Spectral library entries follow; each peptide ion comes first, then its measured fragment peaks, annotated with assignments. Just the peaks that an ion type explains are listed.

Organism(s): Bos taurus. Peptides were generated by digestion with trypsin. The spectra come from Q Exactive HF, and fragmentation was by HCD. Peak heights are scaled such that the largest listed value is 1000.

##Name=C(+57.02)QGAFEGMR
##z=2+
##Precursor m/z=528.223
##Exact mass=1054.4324
# ProductMz,Intensity,Ion
895.401,58,y8
878.384,171,y8-NH3
767.350,1000,y7
710.332,147,y6
639.293,274,y5
519.218,86,prec-H2O^2+
492.227,121,y4
439.202,76,y8-H2O^2+
363.180,213,y3
346.117,74,b3
329.093,70,b3-NH3
289.096,165,b2
272.070,88,b2-NH3
175.119,232,y1
$$$$
Certainty: 0.99

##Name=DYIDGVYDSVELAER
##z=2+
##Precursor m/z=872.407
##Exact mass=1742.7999
# ProductMz,Intensity,Ion
1352.635,558,y12
1237.603,334,y11
1180.587,146,y10
1081.511,1000,y9
918.457,321,y8
803.423,231,y7
663.295,83,b6
617.327,110,y5
392.178,65,b3
286.141,98,int. IDG
279.098,525,b2
272.125,77,int. DGV
251.102,514,a2
175.119,162,y1
$$$$
Certainty: 0.99

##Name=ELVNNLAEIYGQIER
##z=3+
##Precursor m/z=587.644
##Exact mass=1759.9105
# ProductMz,Intensity,Ion
1007.511,287,y8
883.444,167,b8
878.459,228,y7
765.388,818,y6
665.362,189,b6-H2O
602.328,1000,y5
417.243,110,y3
243.134,148,b2
215.139,202,a2
175.119,220,y1
$$$$
Certainty: 0.99